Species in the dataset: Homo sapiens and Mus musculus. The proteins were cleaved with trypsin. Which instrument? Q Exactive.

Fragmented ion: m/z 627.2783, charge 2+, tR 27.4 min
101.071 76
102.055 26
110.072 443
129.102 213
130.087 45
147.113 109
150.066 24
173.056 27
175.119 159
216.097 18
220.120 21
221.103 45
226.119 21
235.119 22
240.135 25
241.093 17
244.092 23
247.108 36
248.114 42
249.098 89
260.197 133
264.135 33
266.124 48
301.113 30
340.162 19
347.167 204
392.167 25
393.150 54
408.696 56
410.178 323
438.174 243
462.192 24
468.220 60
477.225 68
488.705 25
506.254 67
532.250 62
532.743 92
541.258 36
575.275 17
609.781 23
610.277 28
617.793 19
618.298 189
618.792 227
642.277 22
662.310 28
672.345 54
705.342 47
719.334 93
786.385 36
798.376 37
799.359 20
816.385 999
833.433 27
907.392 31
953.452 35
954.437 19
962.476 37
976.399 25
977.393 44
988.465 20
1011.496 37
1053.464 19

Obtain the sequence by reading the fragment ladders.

Precursor m/z = 627.2783, charge = 2+, neutral mass = 1252.542 Da.

Series: y; read from: C-terminus; start: water plus a proton (19.018):
y1 175.119: +156.101 = R
y3 347.167: +172.048 = tentatively D + G, order unknown
y4 462.192: +115.025 = D
y5 575.275: +113.083 = L/I
y6 662.310: +87.035 = S
y7 719.334: +57.024 = G
y8 816.385: +97.051 = P
y9 953.452: +137.067 = H
Intact peptide (MH+) less the final y ion: 300.10 = an unassigned stretch

The b-ion series, read from the N-terminus, with a start of 1.007 (one proton):
b2 173.056: +172.049 = tentatively D + G, order unknown
b3 301.113: +128.057 = Q
b4 438.174: +137.061 = H
b? 907.392: +469.218 = an unassigned stretch
MH+ less water exceeds the last b ion by 328.15, corresponding to an unassigned stretch

Result: [172.049 Da]QHPGSLD[172.048 Da]R, incomplete where a mass is shown. Mass does not tell L from I, so L stands for either.

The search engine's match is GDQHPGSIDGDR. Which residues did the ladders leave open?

172.049 = GD (calculated 172.048)
172.048 = GD (calculated 172.048)
Calculated mass 1252.543 Da; observed 1252.542 Da.

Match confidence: 0.99
Annotation: 101.071 is Q immonium, 110.072 is H immonium, 173.056 is b2, 175.119 is y1, 216.097 is internal DQ-CO, 235.119 is internal HP, 244.092 is internal DQ, 266.124 is internal QH, 301.113 is b3, 347.167 is y3, 408.696 is y8(2+), 410.178 is a4, 438.174 is b4, 462.192 is y4, 468.220 is y9-H2O(2+), 477.225 is y9(2+), 532.250 is y10-H2O(2+), 532.743 is y10-NH3(2+), 541.258 is y10(2+), 575.275 is y5, 662.310 is y6, 719.334 is y7, 798.376 is y8-H2O, 799.359 is y8-NH3, 816.385 is y8, 907.392 is b9, 953.452 is y9